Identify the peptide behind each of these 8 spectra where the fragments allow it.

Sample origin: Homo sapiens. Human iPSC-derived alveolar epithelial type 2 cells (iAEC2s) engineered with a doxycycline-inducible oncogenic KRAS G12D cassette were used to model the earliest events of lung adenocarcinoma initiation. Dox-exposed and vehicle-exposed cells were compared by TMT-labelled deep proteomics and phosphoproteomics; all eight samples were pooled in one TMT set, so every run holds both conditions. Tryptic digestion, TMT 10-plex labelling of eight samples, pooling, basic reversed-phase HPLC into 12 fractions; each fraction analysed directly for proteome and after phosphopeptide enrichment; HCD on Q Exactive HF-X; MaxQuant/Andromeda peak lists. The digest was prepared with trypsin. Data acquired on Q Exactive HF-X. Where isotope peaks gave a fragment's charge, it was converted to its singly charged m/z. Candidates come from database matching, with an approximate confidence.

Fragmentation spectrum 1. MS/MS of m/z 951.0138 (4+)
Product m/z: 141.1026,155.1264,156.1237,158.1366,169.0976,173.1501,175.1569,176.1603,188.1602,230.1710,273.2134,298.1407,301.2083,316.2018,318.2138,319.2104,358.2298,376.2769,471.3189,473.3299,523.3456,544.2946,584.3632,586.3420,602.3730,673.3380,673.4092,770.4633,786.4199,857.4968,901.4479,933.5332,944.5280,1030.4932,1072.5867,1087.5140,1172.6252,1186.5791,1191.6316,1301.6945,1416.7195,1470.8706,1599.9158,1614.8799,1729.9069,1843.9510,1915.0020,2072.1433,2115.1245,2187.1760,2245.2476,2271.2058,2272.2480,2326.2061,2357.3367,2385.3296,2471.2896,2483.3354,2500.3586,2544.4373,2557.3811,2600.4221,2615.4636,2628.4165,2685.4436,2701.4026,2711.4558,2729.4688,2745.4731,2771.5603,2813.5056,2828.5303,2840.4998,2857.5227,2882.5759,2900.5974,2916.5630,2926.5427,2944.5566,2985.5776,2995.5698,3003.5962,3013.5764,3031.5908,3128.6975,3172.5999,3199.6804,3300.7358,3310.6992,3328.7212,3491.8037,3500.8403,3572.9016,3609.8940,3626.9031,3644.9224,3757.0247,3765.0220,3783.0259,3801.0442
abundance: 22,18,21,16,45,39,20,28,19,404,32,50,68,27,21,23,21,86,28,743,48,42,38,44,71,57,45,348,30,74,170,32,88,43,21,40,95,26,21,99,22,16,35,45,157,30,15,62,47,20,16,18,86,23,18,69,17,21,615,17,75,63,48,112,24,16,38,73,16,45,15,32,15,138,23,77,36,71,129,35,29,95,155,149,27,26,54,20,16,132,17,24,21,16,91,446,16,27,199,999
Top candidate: (+229.16)-AGGEELDEGVAK(+229.16)DNAK(+229.16)IDGATQSSPAEPK(+229.16) [0.99]
Source protein: Leucine-rich repeat flightless-interacting protein 1 (LRRFIP1, Q32MZ4)
Fragment matches:
3801.04: prec
473.33: y2
2500.36: b18
230.17: cleaved tag
770.46: y5
901.45: b7
1729.91: b13
3013.58: b24-H2O
3031.59: b24
2857.52: b22
3328.72: b27
2944.56: b23
2628.42: b20
1301.69: y11
3003.60: a24
944.53: y7
2272.25: b16
376.28: y1
2900.60: y22
2557.38: b19
857.50: y6
2729.47: b21
2926.54: b23-H2O
602.37: y3
2385.33: b17
301.21: b1
2600.42: a20
2072.14: y16
673.34: b5
3199.68: b26
298.14: int PAE
2615.46: y19
673.41: y4
2771.56: y21
169.10: int PA
1614.88: b12
1030.49: b8
544.29: b4
1087.51: b9
584.36: y3-H2O
2711.46: b21-H2O
2916.56: a23
273.21: a1
786.42: b6
1843.95: b14
3128.70: y24
1186.58: b10
3500.84: y28
2882.58: y22-H2O
1416.72: y12
141.10: int PA-CO
1072.59: y8
2483.34: b18-NH3
358.23: b2
3300.74: a27
2187.18: y17
2357.34: a17
2544.44: y18
3310.70: b27-H2O
1915.00: b15
2840.50: b22-NH3

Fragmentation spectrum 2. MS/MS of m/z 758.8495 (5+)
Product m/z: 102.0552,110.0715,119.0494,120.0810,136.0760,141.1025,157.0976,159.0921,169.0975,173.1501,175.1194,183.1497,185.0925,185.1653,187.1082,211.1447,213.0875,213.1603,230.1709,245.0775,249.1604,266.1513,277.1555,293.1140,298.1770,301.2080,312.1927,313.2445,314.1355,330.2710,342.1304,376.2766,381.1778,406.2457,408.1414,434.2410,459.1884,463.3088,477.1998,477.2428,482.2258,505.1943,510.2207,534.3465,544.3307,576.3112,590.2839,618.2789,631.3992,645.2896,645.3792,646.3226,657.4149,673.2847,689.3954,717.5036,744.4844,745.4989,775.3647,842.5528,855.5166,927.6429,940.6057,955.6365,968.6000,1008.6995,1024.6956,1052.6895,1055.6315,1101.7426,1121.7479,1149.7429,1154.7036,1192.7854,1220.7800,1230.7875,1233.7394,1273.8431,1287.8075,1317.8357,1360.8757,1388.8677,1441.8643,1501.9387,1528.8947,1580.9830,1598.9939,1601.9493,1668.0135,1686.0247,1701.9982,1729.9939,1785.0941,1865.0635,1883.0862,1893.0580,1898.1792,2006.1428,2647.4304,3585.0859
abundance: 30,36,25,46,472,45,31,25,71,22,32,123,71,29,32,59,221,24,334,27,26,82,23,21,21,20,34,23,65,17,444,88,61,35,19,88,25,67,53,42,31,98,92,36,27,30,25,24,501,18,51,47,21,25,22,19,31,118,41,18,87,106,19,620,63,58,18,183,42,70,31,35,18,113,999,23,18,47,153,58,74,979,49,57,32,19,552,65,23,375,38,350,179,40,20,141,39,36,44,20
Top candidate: (+229.16)-ASK(+229.16)PLPPAPAPDEYLVSPITGEK(+229.16)IPASK(+229.16) [0.99]
Source protein: Splicing factor 3A subunit 1 (SF3A1, Q15459)
Fragment matches:
1220.78: b8
1388.87: b10
955.64: b5
1598.99: y11
631.40: y4
136.08: Y immonium
342.13: int PDE
1686.02: y12
1729.99: b13
230.17: cleaved tag
213.09: int PD
1052.69: b6
1785.09: y13
1287.81: y8
1893.06: b14
183.15: int PL-CO
745.50: b3
1192.79: a8
927.64: a5
505.19: int PDEY
510.22: int PAPDE
434.24: int PPAPA
376.28: y1
855.52: int PITGEK(+229.16)
266.15: int PPA
1360.88: a10
169.10: int PA
185.09: int SP
1101.74: y6
463.31: y2
381.18: int PAPD
211.14: int PL
1317.84: b9
1501.94: y10
645.38: int TGEK(+229.16)
141.10: int PA-CO
1865.06: a14
1898.18: y14
1702.00: y26^2
534.35: y3
2006.14: b15
1149.74: b7
312.19: int PIT
187.11: int VS
744.48: y5
1121.75: a7
157.10: int SP-CO
102.06: E immonium
185.17: int LV-CO
544.33: int GEK(+229.16)
245.08: int DE
249.16: int YL-CO
673.28: int PAPDEY
618.28: int PDEYL
213.16: int LV
277.16: int YL
1230.79: y7
1668.01: y12-H2O
293.11: int EY
657.41: int GEK(+229.16)I
298.18: int SPI
301.21: b1
1580.98: y11-H2O
408.14: int DEY
717.50: a3
1024.70: a6
842.55: b4

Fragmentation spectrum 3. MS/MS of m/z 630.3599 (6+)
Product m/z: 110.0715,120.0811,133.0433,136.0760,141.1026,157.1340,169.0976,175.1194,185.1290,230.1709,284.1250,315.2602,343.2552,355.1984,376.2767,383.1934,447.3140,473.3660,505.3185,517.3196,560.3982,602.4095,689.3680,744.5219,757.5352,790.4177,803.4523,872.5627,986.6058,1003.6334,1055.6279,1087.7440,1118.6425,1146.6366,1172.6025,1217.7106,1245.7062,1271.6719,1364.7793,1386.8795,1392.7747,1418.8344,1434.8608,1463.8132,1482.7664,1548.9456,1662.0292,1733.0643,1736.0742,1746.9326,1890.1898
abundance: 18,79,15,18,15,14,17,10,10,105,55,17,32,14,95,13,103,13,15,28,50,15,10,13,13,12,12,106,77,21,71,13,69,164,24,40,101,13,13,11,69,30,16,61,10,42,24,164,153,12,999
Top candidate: (+229.16)-K(+229.16)LGNNC(+57.02)VFAPADVTSEK(+229.16)DVQTALALAK(+229.16) [0.60]
Fragment matches:
230.17: cleaved tag
447.31: y2
376.28: y1
120.08: F immonium
560.40: y3
133.04: C(cam) immonium
757.54: b3
744.52: y5

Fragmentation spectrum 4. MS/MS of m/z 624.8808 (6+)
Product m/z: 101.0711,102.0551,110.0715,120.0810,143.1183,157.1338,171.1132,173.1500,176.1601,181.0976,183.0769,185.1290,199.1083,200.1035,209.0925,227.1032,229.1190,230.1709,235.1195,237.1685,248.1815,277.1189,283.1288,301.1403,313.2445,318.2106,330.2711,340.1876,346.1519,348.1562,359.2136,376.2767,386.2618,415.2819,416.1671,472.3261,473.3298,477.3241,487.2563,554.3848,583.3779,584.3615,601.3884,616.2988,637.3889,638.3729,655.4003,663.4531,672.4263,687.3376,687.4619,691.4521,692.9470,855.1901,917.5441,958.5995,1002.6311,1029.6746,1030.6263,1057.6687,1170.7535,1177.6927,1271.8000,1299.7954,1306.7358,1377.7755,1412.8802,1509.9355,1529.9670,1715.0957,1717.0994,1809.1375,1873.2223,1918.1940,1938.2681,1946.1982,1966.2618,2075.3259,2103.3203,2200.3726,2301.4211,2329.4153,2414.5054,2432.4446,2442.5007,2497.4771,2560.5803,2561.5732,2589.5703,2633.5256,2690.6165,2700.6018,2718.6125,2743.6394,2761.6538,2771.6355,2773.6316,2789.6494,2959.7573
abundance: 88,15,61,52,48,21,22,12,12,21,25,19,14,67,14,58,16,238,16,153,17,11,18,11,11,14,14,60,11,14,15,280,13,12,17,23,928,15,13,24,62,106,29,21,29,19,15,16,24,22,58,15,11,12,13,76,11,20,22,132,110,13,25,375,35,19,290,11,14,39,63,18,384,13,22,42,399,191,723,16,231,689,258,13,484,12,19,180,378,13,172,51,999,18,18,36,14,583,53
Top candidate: (+229.16)-EIK(+229.16)EVIELPVK(+229.16)HPELFEALGIAQPK(+229.16) [0.99]
Source protein: 26S proteasome regulatory subunit 8 (PSMC5, P62195)
Fragment matches:
2718.61: b17
473.33: y2
2103.32: b12
2329.42: b14
2789.65: b18
2442.50: b15
1966.26: b11
2589.57: b16
1299.80: b7
1412.88: b8
376.28: y1
2414.51: a15
230.17: cleaved tag
2301.42: a14
2075.33: a12
2561.57: a16
2690.62: a17
237.17: y2^2
1057.67: b5
1170.75: b6
584.36: y3-NH3
101.07: Q immonium
958.60: b4
200.10: int AQ
583.38: y3-H2O
110.07: H immonium
340.19: int ELP
227.10: int PE
2959.76: b20
120.08: F immonium
2700.60: b17-H2O
143.12: int LG-CO
2771.64: b18-H2O
601.39: y3
1271.80: a7
554.38: int PVK(+229.16)
672.43: y4
687.34: int PELFEA
1938.27: a11
171.11: int LG
616.30: int PELFE
157.13: int AL-CO
1029.67: a5
185.13: int AL
2761.65: a18
229.12: int EV
235.12: int HP
2200.37: b13
655.40: y4-NH3
691.45: int PVK(+229.16)H
102.06: E immonium
359.21: b1
209.09: int PE-H2O
348.16: int FEA
199.11: int PE-CO
487.26: int PELF
917.54: int PVK(+229.16)HPE
415.28: b3^2
277.12: int FE
1509.94: b9

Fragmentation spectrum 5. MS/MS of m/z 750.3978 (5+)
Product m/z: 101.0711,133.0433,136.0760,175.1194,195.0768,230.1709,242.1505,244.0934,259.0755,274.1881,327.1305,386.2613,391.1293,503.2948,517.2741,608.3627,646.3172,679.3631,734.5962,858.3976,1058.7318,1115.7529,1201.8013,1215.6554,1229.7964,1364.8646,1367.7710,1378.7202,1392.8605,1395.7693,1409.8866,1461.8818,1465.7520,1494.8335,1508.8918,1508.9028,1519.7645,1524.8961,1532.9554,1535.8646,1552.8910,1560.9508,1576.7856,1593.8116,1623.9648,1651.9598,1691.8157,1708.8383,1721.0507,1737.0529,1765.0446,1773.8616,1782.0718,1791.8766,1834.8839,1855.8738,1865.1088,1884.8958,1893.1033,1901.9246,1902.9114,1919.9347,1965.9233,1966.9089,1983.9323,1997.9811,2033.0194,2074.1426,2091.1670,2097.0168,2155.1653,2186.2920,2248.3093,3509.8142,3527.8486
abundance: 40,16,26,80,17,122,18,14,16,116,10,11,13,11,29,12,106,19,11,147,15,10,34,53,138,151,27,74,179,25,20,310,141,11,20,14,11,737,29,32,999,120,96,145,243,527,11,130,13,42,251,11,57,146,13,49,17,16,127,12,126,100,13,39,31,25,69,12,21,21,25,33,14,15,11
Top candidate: (+229.16)-K(+229.16)K(+229.16)NGNYC(+57.02)VLQM(+15.99)DQSYK(+229.16)PDENEVR [0.99]
Source protein: Bifunctional purine biosynthesis protein ATIC (ATIC, P31939)
Fragment matches:
1552.89: b7
1524.90: a7
1651.96: b8
1765.04: b9
1623.96: a8
1392.86: b6
1364.86: a6
858.40: y7
1791.88: y13-CH4SO
1593.81: y11
1465.75: y10
1229.80: b5
1708.84: y12
1893.10: b10
230.17: cleaved tag
274.19: y2
646.32: y5
1919.93: y14-CH4SO
1576.79: y11-NH3
175.12: y1
1378.72: y9
2033.02: y15-CH4SO
1215.66: y8
1855.87: y13
1737.05: a9
101.07: Q immonium
1966.91: y14-NH3
1201.80: a5
1535.86: b7-NH3
1983.93: y14
517.27: y4
136.08: Y immonium
2155.17: b12
2091.17: b12-CH4SO
2097.02: y15
242.15: int LQ
1865.11: a10
133.04: C(cam) immonium
1058.73: b3
244.09: int DQ
1965.92: y14-H2O
391.13: int QM(+15.99)D
608.36: int SYK(+229.16)
1691.82: y12-NH3
1115.75: b4

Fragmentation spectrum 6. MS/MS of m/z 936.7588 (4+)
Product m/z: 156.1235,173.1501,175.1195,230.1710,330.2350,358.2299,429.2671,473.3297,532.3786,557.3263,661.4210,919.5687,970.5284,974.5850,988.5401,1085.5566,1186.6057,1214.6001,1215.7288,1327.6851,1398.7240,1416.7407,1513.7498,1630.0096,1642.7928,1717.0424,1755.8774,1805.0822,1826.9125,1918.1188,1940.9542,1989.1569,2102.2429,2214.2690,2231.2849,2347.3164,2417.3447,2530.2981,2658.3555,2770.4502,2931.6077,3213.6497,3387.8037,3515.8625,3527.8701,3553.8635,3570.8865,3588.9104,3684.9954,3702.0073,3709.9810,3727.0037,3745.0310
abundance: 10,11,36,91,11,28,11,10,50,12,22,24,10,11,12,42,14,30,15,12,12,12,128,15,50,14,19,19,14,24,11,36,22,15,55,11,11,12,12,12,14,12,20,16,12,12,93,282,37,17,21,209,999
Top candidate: (+229.16)-QSLMQC(+57.02)QDFHQLSQNLLLWLASAK(+229.16)NRR [0.25] / (+229.16)-AQRENSPAAFPDREGVPPTALFHPM(+15.99)PVLPK(+229.16) [0.25]
More than one peptide fits the precursor and some of the fragments.
Fragment matches, taking the likeliest candidate:
230.17: cleaved tag
175.12: y1
358.23: b1
330.24: a1

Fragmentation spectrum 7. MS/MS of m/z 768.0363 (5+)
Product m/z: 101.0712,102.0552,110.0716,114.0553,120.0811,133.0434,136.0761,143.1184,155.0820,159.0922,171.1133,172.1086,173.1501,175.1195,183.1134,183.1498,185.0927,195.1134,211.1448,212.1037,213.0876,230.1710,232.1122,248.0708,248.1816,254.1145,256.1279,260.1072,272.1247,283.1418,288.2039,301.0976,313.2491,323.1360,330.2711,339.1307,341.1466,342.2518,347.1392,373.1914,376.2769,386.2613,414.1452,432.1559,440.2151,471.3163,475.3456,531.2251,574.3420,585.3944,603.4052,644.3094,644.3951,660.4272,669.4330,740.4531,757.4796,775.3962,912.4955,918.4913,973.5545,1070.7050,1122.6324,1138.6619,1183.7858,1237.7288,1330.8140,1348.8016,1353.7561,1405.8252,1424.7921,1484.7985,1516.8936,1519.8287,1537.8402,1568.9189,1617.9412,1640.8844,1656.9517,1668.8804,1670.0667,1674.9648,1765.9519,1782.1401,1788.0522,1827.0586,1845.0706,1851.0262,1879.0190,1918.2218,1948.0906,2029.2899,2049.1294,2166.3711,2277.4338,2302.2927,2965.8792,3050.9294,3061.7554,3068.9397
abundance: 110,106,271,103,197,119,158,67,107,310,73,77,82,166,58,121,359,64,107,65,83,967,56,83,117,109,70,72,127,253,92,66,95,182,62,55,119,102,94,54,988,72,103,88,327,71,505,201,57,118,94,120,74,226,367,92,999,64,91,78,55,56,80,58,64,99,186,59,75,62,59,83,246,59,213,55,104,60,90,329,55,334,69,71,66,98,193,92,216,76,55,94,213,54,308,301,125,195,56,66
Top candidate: (+42.01)-AASC(+57.02)VLLHTGQK(+229.16)MPLIGLGTWK(+229.16)SEPGQVK(+229.16) [0.99]
Source protein: Aldo-keto reductase family 1 member A1 (AKR1A1, P14550)
Fragment matches:
757.48: y5
376.28: y1
230.17: cleaved tag
475.35: y2
185.09: b2
1674.96: y11
1668.88: b13
159.09: W immonium
110.07: H immonium
283.14: int PGQ
1516.89: y9
660.43: y4
1879.02: b15
2049.13: b17
1537.84: b12
531.23: b5
1845.07: y13
1330.81: y8
272.12: b3
183.15: int PL-CO
644.31: b6
133.04: C(cam) immonium
585.39: y3-H2O
101.07: Q immonium
254.11: b3-H2O
211.14: int PL
155.08: int PG
102.06: E immonium
1617.94: y10
414.15: b4-H2O
114.06: b1
1827.06: y13-H2O
347.14: int SC(+57.02)V
603.41: y3
1851.03: a15
740.45: y5-NH3
1656.95: y11-H2O
432.16: b4
248.07: int SC(+57.02)
644.40: int TGQK(+229.16)
171.11: int IG
260.11: int C(+57.02)V
143.12: int IG-CO
1788.05: y12
1640.88: a13
1519.83: b12-H2O
574.34: int K(+229.16)SE
3061.76: y22-H2O
232.11: int C(+57.02)V-CO
973.55: y7
373.19: int C(+57.02)VL

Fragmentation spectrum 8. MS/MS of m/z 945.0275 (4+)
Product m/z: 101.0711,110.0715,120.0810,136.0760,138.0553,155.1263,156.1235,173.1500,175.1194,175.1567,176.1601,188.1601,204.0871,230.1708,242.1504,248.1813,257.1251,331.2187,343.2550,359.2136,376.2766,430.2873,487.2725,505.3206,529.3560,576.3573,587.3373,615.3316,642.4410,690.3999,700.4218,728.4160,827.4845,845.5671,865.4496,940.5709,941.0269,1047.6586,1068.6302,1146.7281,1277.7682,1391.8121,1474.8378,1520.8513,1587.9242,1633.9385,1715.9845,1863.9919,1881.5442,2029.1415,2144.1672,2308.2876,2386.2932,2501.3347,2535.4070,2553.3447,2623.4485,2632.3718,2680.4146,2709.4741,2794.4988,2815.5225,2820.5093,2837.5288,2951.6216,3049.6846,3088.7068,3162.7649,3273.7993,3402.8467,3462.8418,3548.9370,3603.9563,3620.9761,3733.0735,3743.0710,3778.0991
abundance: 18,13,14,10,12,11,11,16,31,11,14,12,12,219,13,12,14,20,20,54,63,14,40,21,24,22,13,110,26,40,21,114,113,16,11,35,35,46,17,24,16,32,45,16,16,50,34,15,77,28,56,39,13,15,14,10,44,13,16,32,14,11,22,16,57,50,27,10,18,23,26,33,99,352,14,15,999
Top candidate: (+229.16)-EQQIVIQSSGGLSK(+229.16)DDIENMVK(+229.16)NAEK(+229.16) [0.99]
Source protein: Stress-70 protein, mitochondrial (HSPA9, P38646)
Fragment matches:
230.17: cleaved tag
728.42: b4
827.48: b5
615.33: b3
376.28: y1
2144.17: b16
359.21: b1
3049.68: y22
1633.94: y10
1047.66: y5
487.27: b2
690.40: y4
2308.29: y14
940.57: b6
2709.47: y19
1391.81: y8
2029.14: b15
1146.73: y6
2820.51: y20-NH3
576.36: y3
505.32: y2
700.42: a4
331.22: a1
3273.80: y24-NH3
101.07: Q immonium
1068.63: b7
2837.53: y20
1277.77: y7
1520.85: y9
1863.99: y12
2535.41: y17
2386.29: b18
587.34: a3
3162.76: y23